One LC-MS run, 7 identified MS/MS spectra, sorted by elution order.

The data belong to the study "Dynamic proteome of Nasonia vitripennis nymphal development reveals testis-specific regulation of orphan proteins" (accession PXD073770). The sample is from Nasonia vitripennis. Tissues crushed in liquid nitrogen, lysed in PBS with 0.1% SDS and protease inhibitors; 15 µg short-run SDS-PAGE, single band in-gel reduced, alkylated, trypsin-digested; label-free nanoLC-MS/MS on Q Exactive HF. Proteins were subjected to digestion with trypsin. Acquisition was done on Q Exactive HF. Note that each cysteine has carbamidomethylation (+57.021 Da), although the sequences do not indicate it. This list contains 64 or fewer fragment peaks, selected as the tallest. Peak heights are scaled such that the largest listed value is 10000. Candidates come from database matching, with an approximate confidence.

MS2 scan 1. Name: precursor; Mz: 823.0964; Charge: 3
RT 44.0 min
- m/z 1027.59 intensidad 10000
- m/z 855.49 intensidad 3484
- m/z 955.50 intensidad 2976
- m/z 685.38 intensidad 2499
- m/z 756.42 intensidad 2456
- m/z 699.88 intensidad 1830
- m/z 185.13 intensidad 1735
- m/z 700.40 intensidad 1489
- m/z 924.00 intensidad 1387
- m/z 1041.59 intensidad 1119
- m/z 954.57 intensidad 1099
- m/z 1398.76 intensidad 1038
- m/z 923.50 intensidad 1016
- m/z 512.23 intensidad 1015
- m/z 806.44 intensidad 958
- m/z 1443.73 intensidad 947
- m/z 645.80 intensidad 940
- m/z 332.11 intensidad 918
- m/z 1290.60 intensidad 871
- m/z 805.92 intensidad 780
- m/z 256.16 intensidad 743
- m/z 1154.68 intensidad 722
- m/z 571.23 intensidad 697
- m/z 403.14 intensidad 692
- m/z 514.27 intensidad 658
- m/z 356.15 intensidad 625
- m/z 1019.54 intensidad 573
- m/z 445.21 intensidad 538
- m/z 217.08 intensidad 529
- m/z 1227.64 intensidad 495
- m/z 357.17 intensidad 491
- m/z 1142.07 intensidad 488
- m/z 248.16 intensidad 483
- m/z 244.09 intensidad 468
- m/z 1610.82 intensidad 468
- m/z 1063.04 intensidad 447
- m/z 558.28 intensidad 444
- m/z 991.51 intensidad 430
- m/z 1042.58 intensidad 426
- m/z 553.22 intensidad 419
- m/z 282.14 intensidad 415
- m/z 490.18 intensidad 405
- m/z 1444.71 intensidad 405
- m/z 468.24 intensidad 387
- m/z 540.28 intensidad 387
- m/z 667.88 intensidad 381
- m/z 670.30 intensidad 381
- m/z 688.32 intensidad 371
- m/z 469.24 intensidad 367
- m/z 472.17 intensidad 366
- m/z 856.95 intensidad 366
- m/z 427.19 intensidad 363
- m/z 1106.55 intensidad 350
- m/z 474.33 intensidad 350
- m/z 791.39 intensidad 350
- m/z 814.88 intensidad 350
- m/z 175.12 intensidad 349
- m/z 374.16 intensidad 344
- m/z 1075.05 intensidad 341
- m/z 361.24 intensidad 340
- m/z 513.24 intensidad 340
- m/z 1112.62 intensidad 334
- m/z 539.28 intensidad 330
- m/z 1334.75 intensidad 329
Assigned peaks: y2 248.16, y3 361.24, y4 474.33, y10 1154.68, y12 1398.76, y12 2+ 699.88, y14 1610.82, y14 2+ 805.92, y17 2+ 955.50, y19 2+ 1019.54, y20 2+ 1063.04, y21 2+ 1106.55, y22 2+ 1142.07, b2 185.13, b3 256.16, b7 558.28, y12-CH4SO 2+ 667.88, b6-H2O 469.24, b7-H2O 540.28, internal-QPEL 468.24, internal-PTTPD 512.23
Likeliest peptide: AIASSGAPTTPDPM[+15.9949]PTKQPELITK
Chance of being right: 0.90
Other candidates: n/a
Elemental formula: C107H179N27O37S
Theoretical neutral mass: 2466.2676 Da
Mass error: -0.1 ppm
Backbone bonds with an ion: 11 of 23
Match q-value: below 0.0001
Order taken from the database: A1-I2, G6-A7, P8-T10, P11-D12, P13-M14, P15-E20, T23-K24

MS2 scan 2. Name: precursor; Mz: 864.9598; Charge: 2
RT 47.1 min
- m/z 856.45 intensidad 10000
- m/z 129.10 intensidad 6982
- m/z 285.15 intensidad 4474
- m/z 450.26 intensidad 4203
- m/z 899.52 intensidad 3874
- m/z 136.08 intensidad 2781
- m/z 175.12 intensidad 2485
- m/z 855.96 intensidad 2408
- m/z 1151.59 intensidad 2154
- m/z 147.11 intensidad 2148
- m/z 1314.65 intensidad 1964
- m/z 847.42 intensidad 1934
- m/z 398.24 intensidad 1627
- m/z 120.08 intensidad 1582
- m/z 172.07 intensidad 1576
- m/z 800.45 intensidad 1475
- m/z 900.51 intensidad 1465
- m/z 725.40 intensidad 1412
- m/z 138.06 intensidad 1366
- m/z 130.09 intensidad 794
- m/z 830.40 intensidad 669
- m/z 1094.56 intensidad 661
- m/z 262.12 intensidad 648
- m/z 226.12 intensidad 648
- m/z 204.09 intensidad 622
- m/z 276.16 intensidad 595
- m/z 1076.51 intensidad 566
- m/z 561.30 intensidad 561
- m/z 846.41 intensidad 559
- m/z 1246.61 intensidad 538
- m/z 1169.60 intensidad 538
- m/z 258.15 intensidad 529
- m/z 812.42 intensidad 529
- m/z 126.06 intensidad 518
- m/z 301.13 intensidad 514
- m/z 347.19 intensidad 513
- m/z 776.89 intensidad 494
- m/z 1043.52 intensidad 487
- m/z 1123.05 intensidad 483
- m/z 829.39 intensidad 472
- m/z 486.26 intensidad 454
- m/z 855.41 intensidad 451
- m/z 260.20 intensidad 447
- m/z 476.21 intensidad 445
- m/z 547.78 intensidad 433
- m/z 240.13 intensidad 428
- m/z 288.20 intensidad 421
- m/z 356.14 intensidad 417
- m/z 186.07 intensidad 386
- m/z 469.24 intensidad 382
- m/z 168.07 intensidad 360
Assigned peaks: y1 175.12, y7 899.52, y7 2+ 450.26, b2 172.07, b3 285.15, b4 398.24, b5 561.30, b8 830.40, y9-NH3 1094.56, y9-NH3 2+ 547.78, y10-NH3 1151.59, y11-NH3 1314.65, precursor-H2O 2+ 855.96, precursor-NH3 2+ 856.45, Y immonium 136.08
Likeliest peptide: NGILYGPDNQVLNRR
Chance of being right: 0.90
Other candidates: n/a
Elemental formula: C74H121N25O23
Theoretical neutral mass: 1727.9067 Da
Mass error: -1.0 ppm
Backbone bonds with an ion: 6 of 14
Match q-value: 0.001
Order taken from the database: N1-G2, G6-D8, N9-R14

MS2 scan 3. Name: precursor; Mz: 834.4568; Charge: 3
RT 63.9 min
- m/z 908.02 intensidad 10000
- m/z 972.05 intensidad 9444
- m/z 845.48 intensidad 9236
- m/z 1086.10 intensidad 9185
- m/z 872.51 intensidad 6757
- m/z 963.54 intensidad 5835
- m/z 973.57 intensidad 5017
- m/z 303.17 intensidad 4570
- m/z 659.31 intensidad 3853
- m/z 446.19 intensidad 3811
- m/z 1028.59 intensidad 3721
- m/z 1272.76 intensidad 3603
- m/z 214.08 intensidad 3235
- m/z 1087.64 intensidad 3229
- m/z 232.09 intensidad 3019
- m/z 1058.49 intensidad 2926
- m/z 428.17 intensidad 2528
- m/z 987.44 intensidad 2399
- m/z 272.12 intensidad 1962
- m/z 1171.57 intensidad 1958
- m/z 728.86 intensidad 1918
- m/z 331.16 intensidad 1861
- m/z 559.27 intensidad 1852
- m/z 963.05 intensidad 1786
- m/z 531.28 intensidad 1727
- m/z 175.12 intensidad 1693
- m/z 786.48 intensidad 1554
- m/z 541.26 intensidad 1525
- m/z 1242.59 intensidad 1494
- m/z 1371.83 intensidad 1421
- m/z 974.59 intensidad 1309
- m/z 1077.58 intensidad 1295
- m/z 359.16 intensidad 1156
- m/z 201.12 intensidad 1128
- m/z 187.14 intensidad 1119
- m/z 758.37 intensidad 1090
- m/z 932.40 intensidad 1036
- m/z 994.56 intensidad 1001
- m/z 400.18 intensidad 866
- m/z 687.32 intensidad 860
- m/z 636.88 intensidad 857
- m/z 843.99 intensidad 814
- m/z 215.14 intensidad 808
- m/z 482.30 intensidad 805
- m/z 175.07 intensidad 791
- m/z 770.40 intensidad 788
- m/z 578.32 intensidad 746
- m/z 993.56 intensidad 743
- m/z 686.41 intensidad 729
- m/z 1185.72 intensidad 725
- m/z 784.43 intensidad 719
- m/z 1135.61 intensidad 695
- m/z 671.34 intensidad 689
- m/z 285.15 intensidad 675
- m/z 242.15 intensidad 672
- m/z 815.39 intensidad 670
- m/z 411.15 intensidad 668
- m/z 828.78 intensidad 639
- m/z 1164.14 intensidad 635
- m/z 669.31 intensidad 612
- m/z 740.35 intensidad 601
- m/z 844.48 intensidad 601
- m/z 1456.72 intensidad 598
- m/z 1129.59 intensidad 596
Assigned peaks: y1 175.12, y5 578.32, y8 845.48, y9 973.57, y11 1185.72, y12 1272.76, y12 2+ 636.88, y13 1371.83, y15 2+ 786.48, y16 2+ 843.99, y17 2+ 872.51, y18 2+ 908.02, y19 2+ 972.05, y20 2+ 1028.59, y21 2+ 1086.10, b2 175.07, b3 232.09, b4 331.16, b5 446.19, b6 559.27, b8 758.37, b9 815.39, y19-H2O 2+ 963.05, y19-NH3 2+ 963.54, y21-NH3 2+ 1077.58, b3-H2O 214.08, b5-H2O 428.17, b6-H2O 541.26, b7-H2O 669.31, b8-H2O 740.35, a4 303.17, a6 531.28, precursor-NH3 3+ 828.78, internal-SL 201.12, internal-IQ 242.15, internal-GVD 272.12, internal-SGVD 359.16
Likeliest peptide: SSGVDIQAGDSLVSVIKPAVSSTKR
Chance of being right: 0.99
Other candidates: n/a
Elemental formula: C106H185N31O38
Theoretical neutral mass: 2500.3497 Da
Mass error: -0.4 ppm
Backbone bonds with an ion: 16 of 24
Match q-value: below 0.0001
Order taken from the database: S11-L12, V15-I16, P18-V20, S21-K24

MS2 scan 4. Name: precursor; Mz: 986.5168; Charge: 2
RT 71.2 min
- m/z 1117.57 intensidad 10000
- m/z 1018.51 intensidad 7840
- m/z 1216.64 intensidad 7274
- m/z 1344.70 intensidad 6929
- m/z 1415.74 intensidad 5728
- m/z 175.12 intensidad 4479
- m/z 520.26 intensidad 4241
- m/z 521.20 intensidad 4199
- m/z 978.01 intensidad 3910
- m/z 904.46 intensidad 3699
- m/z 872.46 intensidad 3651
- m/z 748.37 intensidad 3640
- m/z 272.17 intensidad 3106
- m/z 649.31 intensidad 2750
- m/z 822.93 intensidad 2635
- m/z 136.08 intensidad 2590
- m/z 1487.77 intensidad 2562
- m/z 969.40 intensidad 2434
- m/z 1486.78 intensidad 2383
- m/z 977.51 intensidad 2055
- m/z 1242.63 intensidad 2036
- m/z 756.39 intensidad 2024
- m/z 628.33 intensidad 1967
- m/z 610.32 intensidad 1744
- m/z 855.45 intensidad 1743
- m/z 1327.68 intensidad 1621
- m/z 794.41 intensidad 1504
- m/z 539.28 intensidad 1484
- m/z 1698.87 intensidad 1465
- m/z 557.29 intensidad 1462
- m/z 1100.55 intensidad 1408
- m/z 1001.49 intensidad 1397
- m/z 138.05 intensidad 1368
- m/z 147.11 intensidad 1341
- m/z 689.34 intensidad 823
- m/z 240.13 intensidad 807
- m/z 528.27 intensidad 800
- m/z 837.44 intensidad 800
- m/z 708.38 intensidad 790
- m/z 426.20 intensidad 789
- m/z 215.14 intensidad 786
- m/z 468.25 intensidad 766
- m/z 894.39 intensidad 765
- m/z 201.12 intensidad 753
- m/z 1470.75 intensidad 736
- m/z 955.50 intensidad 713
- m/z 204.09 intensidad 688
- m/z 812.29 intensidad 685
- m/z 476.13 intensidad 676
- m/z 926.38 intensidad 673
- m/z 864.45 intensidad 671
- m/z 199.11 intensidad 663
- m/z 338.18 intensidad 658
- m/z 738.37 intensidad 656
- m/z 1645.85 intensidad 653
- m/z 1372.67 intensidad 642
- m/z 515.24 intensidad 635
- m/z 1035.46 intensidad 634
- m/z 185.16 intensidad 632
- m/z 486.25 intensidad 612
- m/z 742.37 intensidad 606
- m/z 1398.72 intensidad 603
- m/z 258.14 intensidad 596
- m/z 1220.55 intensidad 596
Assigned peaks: y1 175.12, y4 520.26, y5 649.31, y6 748.37, y8 904.46, y9 1018.51, y10 1117.57, y11 1216.64, y12 1344.70, y13 1415.74, y13 2+ 708.38, y14 1486.78, y15 2+ 794.41, y16 2+ 822.93, y17 2+ 872.46, b5 486.25, b6 557.29, b7 628.33, b8 756.39, b9 855.45, y9-NH3 1001.49, y10-NH3 1100.55, y12-NH3 1327.68, y13-NH3 1398.72, b5-H2O 468.25, b6-H2O 539.28, b7-H2O 610.32, b8-H2O 738.37, b9-H2O 837.44, a2 201.12, precursor-H2O 2+ 977.51, precursor-NH3 2+ 978.01, internal-VGT-H2O 240.13, internal-VGT 258.14
Likeliest peptide: LDVGTAAQVVNGVVEGCKR
Chance of being right: 0.99
Other candidates: n/a
Elemental formula: C82H142N26O28S
Theoretical neutral mass: 1971.0208 Da
Mass error: -0.9 ppm
Backbone bonds with an ion: 14 of 18
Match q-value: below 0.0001
Order taken from the database: L1-D2, G12-V13, G16-K18

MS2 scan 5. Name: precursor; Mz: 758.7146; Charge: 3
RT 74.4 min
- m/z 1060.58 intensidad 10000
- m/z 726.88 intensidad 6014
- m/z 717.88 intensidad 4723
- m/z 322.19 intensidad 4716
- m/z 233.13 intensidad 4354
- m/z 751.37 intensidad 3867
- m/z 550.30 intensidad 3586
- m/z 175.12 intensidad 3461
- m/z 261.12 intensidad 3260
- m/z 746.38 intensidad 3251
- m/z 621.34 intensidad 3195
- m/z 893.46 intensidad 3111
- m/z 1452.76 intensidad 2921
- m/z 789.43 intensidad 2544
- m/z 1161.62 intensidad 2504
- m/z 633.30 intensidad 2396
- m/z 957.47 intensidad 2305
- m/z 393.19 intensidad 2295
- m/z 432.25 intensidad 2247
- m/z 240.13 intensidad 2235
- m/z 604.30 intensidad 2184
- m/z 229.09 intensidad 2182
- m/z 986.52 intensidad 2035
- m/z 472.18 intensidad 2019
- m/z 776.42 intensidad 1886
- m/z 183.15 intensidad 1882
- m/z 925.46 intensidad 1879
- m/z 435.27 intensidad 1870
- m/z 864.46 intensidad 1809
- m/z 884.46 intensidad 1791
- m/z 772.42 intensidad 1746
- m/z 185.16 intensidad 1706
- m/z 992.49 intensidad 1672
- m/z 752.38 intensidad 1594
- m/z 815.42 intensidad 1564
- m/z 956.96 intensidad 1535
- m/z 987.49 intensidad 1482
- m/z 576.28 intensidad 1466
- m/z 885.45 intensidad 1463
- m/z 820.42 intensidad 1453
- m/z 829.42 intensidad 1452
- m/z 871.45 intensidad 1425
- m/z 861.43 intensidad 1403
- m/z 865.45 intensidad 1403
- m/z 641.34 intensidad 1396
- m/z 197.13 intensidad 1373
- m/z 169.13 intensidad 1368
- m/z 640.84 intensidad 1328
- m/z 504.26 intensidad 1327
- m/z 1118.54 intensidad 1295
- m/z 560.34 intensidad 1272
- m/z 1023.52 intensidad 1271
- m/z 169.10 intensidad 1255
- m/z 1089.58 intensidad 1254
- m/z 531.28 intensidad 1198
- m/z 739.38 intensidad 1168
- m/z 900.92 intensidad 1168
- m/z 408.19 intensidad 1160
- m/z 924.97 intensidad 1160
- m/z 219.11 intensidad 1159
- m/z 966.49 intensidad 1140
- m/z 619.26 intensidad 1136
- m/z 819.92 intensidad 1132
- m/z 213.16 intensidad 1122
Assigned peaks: y1 175.12, y6 604.30, y7 751.37, y8 864.46, y10 1060.58, y11 1161.62, y14 1452.76, y14 2+ 726.88, y15 2+ 776.42, y17 2+ 893.46, y19 2+ 1023.52, b3 229.09, y12-H2O 2+ 640.84, y12-NH3 2+ 641.34, y14-H2O 2+ 717.88, y17-H2O 2+ 884.46, y18-NH3 2+ 966.49, b5-NH3 472.18, b6-NH3 619.26, internal-PGHT 393.19, internal-PYF 408.19
Likeliest peptide: GGNPYFSVPGHTPVIFSEVGGR
Chance of being right: 0.90
Other candidates: n/a
Elemental formula: C104H152N28O30
Theoretical neutral mass: 2273.1229 Da
Mass error: -0.4 ppm
Backbone bonds with an ion: 10 of 21
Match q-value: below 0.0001
Order taken from the database: G1-N3, P4-Y5, F6-S7, P9-H11, P13-V14, S17-G21

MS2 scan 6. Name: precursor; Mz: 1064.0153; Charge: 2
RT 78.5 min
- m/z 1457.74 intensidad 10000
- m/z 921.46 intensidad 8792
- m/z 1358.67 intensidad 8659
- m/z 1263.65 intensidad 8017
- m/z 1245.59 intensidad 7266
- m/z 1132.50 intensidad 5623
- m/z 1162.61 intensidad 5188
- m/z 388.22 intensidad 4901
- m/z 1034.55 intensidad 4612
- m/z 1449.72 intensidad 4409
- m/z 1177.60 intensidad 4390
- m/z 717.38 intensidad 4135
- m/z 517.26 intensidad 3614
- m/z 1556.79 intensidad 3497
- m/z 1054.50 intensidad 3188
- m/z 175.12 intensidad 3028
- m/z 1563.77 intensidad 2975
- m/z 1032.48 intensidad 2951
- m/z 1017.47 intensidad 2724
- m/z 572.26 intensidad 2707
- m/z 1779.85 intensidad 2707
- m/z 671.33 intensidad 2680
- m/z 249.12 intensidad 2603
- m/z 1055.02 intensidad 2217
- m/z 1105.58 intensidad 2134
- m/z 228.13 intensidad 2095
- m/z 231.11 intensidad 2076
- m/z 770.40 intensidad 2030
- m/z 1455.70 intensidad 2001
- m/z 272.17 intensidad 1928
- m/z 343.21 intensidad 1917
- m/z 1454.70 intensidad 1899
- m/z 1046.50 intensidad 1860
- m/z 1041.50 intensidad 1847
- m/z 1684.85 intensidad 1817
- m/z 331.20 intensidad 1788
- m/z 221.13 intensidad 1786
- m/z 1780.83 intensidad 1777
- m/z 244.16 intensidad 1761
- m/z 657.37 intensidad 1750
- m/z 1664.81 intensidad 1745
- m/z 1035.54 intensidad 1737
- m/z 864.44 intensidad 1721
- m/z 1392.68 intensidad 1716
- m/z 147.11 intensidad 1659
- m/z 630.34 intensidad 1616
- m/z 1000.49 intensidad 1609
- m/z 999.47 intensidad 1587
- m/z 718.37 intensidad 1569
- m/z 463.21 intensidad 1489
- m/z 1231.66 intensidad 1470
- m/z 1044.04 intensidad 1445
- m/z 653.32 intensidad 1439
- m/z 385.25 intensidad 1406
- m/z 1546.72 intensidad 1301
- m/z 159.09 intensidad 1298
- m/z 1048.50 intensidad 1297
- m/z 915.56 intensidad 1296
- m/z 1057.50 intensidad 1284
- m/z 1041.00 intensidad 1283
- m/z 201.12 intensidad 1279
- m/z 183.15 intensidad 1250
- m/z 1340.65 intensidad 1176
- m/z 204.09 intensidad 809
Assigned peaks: y1 147.11, y3 331.20, y4 388.22, y5 517.26, y6 630.34, y7 717.38, y8 864.44, y9 921.46, y10 1034.55, y11 1105.58, y12 1162.61, y13 1263.65, y14 1392.68, y15 1449.72, y16 1563.77, y17 1664.81, y18 1779.85, b2 249.12, b4 463.21, y16-NH3 1546.72, b2-H2O 231.11, b13-H2O 1245.59, a2 221.13, precursor-H2O 2+ 1055.02, internal-TV 201.12
Likeliest peptide: FTVDTNGETGALGFSIEGPSK
Chance of being right: 0.99
Other candidates: n/a
Elemental formula: C93H143N23O34
Theoretical neutral mass: 2126.0168 Da
Mass error: -0.3 ppm
Backbone bonds with an ion: 18 of 20
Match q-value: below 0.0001
Order taken from the database: F1-T2, P19-S20

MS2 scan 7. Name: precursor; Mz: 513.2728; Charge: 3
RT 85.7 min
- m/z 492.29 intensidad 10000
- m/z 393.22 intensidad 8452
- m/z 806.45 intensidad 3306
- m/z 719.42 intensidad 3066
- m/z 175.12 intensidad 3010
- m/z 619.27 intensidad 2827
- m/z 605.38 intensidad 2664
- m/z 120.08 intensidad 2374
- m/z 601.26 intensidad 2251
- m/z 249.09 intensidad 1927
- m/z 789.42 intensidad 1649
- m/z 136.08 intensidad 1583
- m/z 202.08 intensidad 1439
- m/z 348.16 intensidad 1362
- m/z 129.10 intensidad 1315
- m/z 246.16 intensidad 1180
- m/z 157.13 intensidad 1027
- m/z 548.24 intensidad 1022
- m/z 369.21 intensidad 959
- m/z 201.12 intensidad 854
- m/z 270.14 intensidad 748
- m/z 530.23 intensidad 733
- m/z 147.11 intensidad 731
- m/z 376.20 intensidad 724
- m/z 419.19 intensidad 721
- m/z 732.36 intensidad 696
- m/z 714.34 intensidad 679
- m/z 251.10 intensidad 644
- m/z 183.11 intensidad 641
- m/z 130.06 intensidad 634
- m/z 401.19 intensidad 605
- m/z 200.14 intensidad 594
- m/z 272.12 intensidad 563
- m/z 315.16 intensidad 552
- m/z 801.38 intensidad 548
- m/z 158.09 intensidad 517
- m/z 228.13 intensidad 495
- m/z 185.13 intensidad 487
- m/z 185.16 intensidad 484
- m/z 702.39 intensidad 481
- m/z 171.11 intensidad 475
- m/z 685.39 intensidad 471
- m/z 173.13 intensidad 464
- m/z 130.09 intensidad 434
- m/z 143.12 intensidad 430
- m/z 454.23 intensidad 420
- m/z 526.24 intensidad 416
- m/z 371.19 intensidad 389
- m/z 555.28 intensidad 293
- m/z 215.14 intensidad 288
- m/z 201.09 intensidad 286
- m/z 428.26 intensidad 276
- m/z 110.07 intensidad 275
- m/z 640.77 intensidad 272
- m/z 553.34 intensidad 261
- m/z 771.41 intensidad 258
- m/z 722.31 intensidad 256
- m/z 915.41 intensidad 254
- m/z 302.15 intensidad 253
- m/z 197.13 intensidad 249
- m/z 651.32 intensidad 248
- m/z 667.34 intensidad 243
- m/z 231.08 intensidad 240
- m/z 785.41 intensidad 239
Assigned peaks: y1 175.12, y2 246.16, y3 393.22, y4 492.29, y5 605.38, y6 719.42, y7 806.45, b2 249.09, b3 348.16, b4 419.19, b5 548.24, b6 619.27, b7 732.36, y1-NH3 158.09, y3-NH3 376.20, y6-NH3 702.39, y7-NH3 789.42, b2-H2O 231.08, b5-H2O 530.23, b6-CH4SO 555.28, b6-H2O 601.26, b7-H2O 714.34, b8-H2O 801.38, b9-H2O 915.41, internal-VA-CO 143.12, internal-AL-CO 157.13, internal-VA 171.11, internal-TV-CO 173.13, internal-TV-H2O 183.11, internal-AL 185.13, internal-NL-CO 200.14, internal-AE 201.09, internal-TV 201.12, internal-SN 202.08, internal-NL 228.13, internal-AEA 272.12, internal-LSN 315.16, F immonium 120.08
Likeliest peptide: M[+15.9949]TVAEALSNLVFAR
Chance of being right: 0.99
Other candidates: n/a
Elemental formula: C67H112N18O21S
Theoretical neutral mass: 1536.7970 Da
Mass error: -0.3 ppm
Backbone bonds with an ion: 12 of 13
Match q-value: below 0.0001
Order taken from the database: M1-T2